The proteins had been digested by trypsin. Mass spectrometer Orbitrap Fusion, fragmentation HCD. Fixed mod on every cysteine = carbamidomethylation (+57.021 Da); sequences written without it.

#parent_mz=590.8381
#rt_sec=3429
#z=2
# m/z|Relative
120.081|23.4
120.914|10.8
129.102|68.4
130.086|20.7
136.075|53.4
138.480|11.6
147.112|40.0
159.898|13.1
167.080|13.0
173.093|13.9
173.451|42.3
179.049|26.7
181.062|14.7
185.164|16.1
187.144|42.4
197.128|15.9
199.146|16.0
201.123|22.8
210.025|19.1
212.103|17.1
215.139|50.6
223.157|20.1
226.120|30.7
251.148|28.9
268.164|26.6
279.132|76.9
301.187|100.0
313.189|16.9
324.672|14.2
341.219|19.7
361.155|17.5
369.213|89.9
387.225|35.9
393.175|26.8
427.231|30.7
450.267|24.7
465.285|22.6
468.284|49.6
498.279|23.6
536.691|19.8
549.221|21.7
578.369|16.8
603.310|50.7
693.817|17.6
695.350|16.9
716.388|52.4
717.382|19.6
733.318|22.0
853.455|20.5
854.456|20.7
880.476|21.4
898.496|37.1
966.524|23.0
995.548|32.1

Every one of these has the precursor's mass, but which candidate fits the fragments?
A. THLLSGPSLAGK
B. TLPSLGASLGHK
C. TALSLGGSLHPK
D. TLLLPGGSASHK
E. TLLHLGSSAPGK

Result: E, TLLHLGSSAPGK. Matched b and y ions: 3 for A, 3 for B, 2 for C, 5 for D and 11 for E.

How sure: 99%
Matched peaks:
| m/z | ion |
|---|---|
| 129.102 | y1-18 |
| 130.086 | y1-17 |
| 147.112 | y1 |
| 187.144 | a2 |
| 197.128 | b2-18 |
| 215.139 | b2 |
| 226.120 | internal-APG |
| 301.187 | y3 |
| 427.231 | y9^2+ |
| 465.285 | b4 |
| 578.369 | b5 |
| 603.310 | y7 |
| 716.388 | y8 |
| 853.455 | y9 |
| 854.456 | y9 iso1 |
| 880.476 | b9 |
| 966.524 | y10 |